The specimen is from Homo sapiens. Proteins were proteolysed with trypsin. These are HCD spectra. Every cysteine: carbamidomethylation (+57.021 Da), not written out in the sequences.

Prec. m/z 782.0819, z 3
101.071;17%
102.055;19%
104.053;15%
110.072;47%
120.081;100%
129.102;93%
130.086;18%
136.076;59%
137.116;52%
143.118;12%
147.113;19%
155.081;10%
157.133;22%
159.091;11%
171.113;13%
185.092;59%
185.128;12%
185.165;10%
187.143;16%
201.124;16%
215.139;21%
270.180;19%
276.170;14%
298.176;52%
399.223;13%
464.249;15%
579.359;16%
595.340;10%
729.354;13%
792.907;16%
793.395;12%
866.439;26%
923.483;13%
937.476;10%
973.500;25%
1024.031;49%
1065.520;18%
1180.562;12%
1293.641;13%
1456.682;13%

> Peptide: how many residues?
It contains 19 residues.

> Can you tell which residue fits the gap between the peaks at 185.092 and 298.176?
The gap equals 113.084 and corresponds to leucine or isoleucine (L/I), which has a residue mass of 113.084.

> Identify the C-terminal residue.
Lysine (K).

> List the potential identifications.
[Acetyl]-AALTTLFKYIDENQDRYIK
Confidence: 99%

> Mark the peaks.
{"147.113": "y1", "579.359": "y4", "1065.520": "y8", "1180.562": "y9", "1293.641": "y10", "1456.682": "y11", "792.907": "y12++", "866.439": "y13++", "973.500": "y15++", "1024.031": "y16++", "185.092": "b2", "298.176": "b3", "399.223": "b4", "129.102": "y1-H2O", "130.086": "y1-NH3", "595.340": "b6-H2O", "270.180": "a3", "157.133": "internal AL-CO", "185.128": "internal AL", "187.143": "internal LT-CO", "215.139": "internal LT", "276.170": "internal FK", "101.071": "Imm-Q", "102.055": "Imm-E", "120.081": "Imm-F", "136.076": "Imm-Y"}

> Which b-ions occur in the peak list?
b2, b3 and b4.